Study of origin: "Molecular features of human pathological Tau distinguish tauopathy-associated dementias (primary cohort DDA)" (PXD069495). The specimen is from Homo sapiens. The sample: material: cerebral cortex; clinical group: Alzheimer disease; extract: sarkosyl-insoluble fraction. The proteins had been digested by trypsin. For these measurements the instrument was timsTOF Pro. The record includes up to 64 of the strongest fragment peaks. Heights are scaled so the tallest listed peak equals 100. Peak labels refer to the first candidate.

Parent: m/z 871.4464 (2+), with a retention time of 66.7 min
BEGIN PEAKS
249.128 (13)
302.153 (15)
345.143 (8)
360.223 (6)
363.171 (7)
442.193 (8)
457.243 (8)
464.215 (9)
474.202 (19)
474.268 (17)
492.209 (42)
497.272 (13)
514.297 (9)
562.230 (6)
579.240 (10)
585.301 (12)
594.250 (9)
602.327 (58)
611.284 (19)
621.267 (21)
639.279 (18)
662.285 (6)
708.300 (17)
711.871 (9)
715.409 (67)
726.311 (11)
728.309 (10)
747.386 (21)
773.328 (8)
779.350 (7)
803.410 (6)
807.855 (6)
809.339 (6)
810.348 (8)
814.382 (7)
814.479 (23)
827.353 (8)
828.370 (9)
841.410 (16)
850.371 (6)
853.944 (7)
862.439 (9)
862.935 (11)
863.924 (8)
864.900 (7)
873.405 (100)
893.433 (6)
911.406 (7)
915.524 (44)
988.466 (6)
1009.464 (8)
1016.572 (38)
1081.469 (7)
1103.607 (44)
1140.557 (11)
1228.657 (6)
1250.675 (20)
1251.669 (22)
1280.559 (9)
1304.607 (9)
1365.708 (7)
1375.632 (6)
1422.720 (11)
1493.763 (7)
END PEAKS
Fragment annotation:
| m/z | ion |
|---|---|
| 360.223 | y3+ |
| 474.268 | y4+ |
| 602.327 | y5+ |
| 715.409 | y6+ |
| 814.479 | y7+ |
| 915.524 | y8+ |
| 1016.572 | y9+ |
| 1103.607 | y10+ |
| 1250.675 | y11+ |
| 1365.708 | y12+ |
| 1422.720 | y13+ |
| 711.871 | y13++ |
| 1493.763 | y14+ |
| 747.386 | y14++ |
| 492.209 | b5+ |
| 639.279 | b6+ |
| 726.311 | b7+ |
| 827.353 | b8+ |
| 1140.557 | b11+ |
| 457.243 | y4-NH3+ |
| 585.301 | y5-NH3+ |
| 302.153 | b3-H2O+ |
| 474.202 | b5-H2O+ |
| 621.267 | b6-H2O+ |
| 708.300 | b7-H2O+ |
| 809.339 | b8-H2O+ |
| 1009.464 | b10-H2O+ |
| 464.215 | a5+ |
| 611.284 | a6+ |
| 862.439 | parent-H2O++ |
| 862.935 | parent-NH3++ |
| 345.143 | int. TAGD |
| 1251.669 | y11+ isotope |
Possible identities:
1. FTAGDFSTTVIQNVNK, very strong
PTMs: none
Formula: C77H120N20O26
Error: +5.7 ppm
Observed mass: 1740.878 Da
Order not shown by the fragments: F1-T2, V14-K16